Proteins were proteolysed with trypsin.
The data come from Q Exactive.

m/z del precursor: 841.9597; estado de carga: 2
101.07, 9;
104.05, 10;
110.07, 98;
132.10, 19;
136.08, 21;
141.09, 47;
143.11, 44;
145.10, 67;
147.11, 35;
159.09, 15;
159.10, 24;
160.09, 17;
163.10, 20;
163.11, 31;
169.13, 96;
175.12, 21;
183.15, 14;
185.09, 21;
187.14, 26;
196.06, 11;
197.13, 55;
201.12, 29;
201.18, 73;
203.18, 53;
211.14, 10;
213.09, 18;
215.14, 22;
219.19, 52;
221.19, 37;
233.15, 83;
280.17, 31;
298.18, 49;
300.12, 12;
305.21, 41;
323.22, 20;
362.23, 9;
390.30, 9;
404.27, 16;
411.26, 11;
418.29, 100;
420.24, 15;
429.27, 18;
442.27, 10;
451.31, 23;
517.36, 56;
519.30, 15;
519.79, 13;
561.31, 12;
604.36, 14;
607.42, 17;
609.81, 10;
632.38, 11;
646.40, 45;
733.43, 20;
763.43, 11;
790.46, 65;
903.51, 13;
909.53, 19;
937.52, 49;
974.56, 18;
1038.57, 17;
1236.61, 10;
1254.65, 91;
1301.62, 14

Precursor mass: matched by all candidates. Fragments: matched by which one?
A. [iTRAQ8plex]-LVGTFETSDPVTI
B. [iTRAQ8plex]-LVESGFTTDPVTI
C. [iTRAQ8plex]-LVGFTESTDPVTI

Option B. Ion types: b and y; matched: 6 for A, 11 for B and 7 for C.

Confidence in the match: near certain
Fragment matches:
| m/z | ion |
|---|---|
| 418.29 | b1 |
| 1254.65 | b9 |
| 233.15 | y2 |
| 790.46 | b5 |
| 517.36 | b2 |
| 937.52 | b6 |
| 298.18 | internal PVT |
| 646.40 | b3 |
| 305.21 | tag ion |
| 280.17 | internal PVT-H2O |
| 215.14 | y2-H2O |
| 733.43 | b4 |
| 909.53 | a6 |
| 132.10 | y1 |
| 429.27 | y4 |
| 1038.57 | b7 |
| 411.26 | y4-H2O |
| 390.30 | a1 |